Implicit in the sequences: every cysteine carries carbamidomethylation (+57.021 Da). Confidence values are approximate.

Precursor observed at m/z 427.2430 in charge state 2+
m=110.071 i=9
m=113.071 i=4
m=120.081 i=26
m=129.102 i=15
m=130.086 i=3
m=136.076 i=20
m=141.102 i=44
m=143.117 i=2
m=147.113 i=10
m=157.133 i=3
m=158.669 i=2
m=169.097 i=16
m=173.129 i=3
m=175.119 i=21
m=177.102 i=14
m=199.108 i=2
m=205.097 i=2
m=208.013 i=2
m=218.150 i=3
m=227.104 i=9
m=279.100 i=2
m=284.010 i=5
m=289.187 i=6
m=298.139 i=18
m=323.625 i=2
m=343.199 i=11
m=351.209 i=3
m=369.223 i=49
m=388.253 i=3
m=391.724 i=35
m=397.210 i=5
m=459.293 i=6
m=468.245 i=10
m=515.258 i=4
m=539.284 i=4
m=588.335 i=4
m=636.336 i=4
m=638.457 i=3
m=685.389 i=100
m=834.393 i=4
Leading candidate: APPEAVAAK
Conf.: 99%
Competing matches: -
Chemical formula: C38H64N10O12; Monoisotopic mass: 852.4705 Da; Explained intensity: 63%; Backbone bonds with an ion: 8 of 8; From protein: Secretoglobin family 1D member 2 (SCGB1D2, O95969); Organism: Homo sapiens; Observed mass: 852.471 Da
Ions assigned:
129.10	y1-H2O
130.09	y1-NH3
141.10	a2
147.11	y1
169.10	b2
199.11	internal PE-CO
218.15	y2
227.10	internal PE
289.19	y3
298.14	internal PEA
343.20	y7^2+
388.25	y4
391.72	y8^2+
397.21	internal PEAV
459.29	y5
468.25	internal PEAVA
539.28	internal PEAVAA
588.34	y6
636.34	b7
685.39	y7

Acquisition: Organism(s): Homo sapiens. Fragmentation technique: HCD.